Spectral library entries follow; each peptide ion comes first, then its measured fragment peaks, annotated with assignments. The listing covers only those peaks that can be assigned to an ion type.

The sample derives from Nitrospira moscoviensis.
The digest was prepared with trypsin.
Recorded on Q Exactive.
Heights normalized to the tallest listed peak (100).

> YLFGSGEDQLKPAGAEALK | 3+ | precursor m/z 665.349
147.1129 28 y1
205.0978 6 internal FG
226.1190 6 internal PAG
244.0933 7 internal DQ
249.1601 100 a2
260.1979 12 y2
277.1551 21 b2
331.2341 9 y3
497.2365 12 internal PAGAEA
588.3383 6 y6
738.4130 7 y8-H2O
756.4258 52 y8
785.9033 10 y16²⁺
859.4426 11 y17²⁺
884.5172 15 y9
997.6068 8 y10
Posterior probability: 0.99

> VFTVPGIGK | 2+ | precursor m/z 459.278
70.0660 36 immonium P
72.0817 100 immonium V
74.0609 6 immonium T
84.0816 61 immonium K-NH3
86.0972 78 immonium L/I
120.0812 79 immonium F
129.1026 54 y1-H2O
130.0865 18 y1-NH3
147.1128 16 y1
155.0815 10 internal PG
201.1238 6 internal TV
204.1349 12 y2
219.1495 34 a2
247.1449 8 b2
268.1653 6 internal PGI
330.1765 11 b3-H2O
471.2936 51 y5
Posterior probability: 0.98